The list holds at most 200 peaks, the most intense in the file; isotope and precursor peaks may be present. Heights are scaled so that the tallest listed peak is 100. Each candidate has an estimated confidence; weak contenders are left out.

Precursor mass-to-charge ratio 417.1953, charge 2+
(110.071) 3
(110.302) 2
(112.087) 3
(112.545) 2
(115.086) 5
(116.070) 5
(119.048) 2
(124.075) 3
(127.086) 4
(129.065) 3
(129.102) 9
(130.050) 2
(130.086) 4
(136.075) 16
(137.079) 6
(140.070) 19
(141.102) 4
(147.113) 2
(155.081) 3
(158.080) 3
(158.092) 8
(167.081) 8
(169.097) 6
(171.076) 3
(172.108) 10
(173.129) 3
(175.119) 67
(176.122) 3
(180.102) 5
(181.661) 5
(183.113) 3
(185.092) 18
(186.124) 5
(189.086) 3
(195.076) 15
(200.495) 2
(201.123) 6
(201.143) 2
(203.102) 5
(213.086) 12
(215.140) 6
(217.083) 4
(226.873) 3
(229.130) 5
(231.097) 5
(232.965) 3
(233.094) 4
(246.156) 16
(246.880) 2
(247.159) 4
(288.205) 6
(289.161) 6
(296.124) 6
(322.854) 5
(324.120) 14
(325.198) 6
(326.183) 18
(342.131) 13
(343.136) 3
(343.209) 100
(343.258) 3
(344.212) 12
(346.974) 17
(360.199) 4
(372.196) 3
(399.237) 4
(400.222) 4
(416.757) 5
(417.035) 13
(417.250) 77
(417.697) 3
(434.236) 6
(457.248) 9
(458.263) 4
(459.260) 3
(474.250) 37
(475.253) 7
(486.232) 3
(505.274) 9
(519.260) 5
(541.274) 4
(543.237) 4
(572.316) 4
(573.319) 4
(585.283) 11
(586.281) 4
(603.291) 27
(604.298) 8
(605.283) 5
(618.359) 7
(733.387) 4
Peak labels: 175.119 (y1 +R), 246.156 (y2 +A), 343.209 (y3 +P), 474.250 (y4 +M), 603.291 (y5 +E), 231.097 (b2 +ET), 158.092 (y1-NH3), 229.130 (y2-NH3), 325.198 (y3-H2O), 326.183 (y3-NH3), 585.283 (y5-H2O), 213.086 (b2-H2O), 342.131 (b3-H2O), 203.102 (a2), 141.102 (internal PA-CO), 169.097 (internal PA), 112.087 (immonium R-NH3), 176.122 (y1 isotope), 247.159 (y2 isotope), 343.136 (b3-H2O isotope), 344.212 (y3 isotope), 475.253 (y4 isotope), 586.281 (y5-H2O isotope), 604.298 (y5 isotope)
Best hit: ETEMPAR
P(correct): 0.99
Mods: none
Formula: C33H56N10O13S
Share of listed intensity explained: 46%
Protein: Conserved protein (Rv0466, O53751)
Location: 123-129
Species: Mycobacterium tuberculosis
Neutral mass: 832.376 Da
Another precursor seems to contribute: TDLAGTTR, 2+, precursor 417.72. Ions: 217.083 (b2), 434.236 (y4), 505.274 (y5), 618.359 (y6), 733.387 (y7)

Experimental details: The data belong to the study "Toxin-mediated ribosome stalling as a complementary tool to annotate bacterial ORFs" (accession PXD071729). Sample origin: Mycobacterium tuberculosis H37Rv. The peptides come from proteins digested with trypsin. Spectra from Orbitrap Eclipse.